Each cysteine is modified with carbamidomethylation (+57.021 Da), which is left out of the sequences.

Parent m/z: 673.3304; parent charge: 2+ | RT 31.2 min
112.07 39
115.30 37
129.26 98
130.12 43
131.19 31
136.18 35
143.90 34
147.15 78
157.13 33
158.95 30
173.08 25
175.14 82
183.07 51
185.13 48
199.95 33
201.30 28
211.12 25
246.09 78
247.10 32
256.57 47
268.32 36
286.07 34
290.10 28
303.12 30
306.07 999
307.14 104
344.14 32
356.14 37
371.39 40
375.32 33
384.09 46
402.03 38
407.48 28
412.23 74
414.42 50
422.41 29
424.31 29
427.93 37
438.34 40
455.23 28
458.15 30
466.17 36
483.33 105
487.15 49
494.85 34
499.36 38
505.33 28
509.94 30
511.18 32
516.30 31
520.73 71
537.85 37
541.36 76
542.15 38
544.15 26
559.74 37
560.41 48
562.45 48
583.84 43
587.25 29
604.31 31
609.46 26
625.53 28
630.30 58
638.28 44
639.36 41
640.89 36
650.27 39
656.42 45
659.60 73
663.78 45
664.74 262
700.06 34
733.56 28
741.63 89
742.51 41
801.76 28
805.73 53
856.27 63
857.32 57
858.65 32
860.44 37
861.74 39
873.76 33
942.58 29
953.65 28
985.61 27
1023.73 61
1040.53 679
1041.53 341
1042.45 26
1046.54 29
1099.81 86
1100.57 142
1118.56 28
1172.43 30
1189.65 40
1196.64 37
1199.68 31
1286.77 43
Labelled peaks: y1 +R 175.14, y2 +M 306.07, y10 1118.56, y11 +A 1189.65, b4 412.23, b5 +E 541.36, b7 +AE 741.63, b10 +LAD 1040.53, y1-H2O 157.13, y10-H2O 1100.57, b2-NH3 211.12, a1 129.26, b7 13C 742.51, b10 13C 1041.53
Likeliest peptide: RAPSEAELADMR
P(correct): 0.99
Modified residues: none
Theoretical neutral mass: 1344.6456 Da
Mass error: +0.5 ppm
Bond coverage: 7 of 11
From protein: Bifunctional purine biosynthesis protein PurH (purH, A0AAX3W8S3)
Observed mass: 1344.646 Da

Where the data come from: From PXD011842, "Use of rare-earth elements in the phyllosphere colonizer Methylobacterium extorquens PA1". The biological material was derived from Methylorubrum extorquens PA1. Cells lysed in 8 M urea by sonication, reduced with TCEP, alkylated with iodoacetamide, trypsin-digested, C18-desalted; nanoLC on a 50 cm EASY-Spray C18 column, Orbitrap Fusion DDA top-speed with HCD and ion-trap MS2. Recorded for this sample: strain: PA1; material: bacterial cells. Peptides were generated by digestion with trypsin. MS/MS on Orbitrap Fusion, fragmentation by HCD. Expect fragment mass errors of up to 0.5 m/z.